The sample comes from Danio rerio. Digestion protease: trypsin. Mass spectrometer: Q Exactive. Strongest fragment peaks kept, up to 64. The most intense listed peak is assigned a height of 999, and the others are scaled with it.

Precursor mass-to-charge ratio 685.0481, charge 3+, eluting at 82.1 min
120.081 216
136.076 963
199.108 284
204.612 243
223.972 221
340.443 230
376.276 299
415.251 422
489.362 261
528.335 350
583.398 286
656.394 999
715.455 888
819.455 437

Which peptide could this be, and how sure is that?
#1 [+229.1629]-NALQYYENLPELK[+229.1629] (0.99)

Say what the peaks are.
136.08 [imm Y]; 376.28 [y1]; 415.25 [b2]; 489.36 [y2]; 528.34 [b3]; 656.39 [b4]; 715.46 [y4]; 819.46 [b5]